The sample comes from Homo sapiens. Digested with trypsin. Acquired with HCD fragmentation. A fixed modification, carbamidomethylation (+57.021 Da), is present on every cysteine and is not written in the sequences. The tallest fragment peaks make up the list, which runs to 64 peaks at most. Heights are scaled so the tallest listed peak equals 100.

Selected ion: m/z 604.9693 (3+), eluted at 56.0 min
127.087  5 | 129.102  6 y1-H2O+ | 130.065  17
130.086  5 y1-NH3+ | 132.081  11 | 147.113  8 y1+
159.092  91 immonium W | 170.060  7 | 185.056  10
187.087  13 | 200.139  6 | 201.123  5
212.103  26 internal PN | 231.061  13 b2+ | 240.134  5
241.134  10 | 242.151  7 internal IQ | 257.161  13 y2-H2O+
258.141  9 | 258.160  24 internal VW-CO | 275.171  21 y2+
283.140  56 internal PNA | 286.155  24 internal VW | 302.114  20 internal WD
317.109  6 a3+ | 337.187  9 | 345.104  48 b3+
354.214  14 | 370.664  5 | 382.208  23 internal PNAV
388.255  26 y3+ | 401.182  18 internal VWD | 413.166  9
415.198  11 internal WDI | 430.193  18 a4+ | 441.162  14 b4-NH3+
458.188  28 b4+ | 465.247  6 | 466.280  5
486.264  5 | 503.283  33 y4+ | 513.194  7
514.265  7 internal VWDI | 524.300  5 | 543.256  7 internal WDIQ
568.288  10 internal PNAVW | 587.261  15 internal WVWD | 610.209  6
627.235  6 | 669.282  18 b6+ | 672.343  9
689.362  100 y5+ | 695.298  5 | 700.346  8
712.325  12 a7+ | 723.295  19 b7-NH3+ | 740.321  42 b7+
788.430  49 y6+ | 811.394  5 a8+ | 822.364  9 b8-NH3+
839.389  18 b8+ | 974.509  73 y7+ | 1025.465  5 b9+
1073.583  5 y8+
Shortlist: {"N(deam)DNIPNAVWVWDIQK": 0.95}
Modifications: deamidation on N1
Molecular formula: C83H121N21O25
Cleavages seen: 12 of 14
From protein: WD repeat-containing protein WRAP73 (WRAP73, Q9P2S5)
Position in protein: 349-363
Species: Homo sapiens
Measured neutral mass: 1811.886 Da
Order not fixed by the main ion series: N1-D2, P5-N6